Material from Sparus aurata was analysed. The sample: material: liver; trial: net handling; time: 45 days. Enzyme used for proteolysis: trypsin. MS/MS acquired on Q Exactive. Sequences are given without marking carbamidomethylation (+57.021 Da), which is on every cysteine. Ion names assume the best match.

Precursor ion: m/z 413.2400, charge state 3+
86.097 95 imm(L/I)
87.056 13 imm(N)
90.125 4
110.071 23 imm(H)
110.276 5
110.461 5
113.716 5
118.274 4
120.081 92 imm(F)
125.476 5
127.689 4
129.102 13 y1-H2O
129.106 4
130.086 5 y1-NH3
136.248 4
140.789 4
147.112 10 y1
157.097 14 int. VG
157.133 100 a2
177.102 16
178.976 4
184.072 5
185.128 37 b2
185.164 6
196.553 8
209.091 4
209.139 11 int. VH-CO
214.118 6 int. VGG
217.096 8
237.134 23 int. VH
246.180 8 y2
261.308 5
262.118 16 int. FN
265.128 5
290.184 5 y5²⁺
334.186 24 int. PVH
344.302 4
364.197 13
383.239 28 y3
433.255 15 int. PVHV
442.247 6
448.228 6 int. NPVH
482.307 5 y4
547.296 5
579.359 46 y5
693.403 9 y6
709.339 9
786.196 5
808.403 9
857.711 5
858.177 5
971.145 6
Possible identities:
* ALVGGFNPVHVK	very high, 99%
Modified residues: none | Molecular formula: C58H92N16O14 | Monoisotopic mass: 1236.6979 Da | Share of listed intensity explained: 77% | Backbone bonds with an ion: 7 of 11 | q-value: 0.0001 | Source protein: Methanethiol oxidase (SELENBP1, A0A671U4Y0) | Location: 209-220 | Neutral mass: 1236.698 Da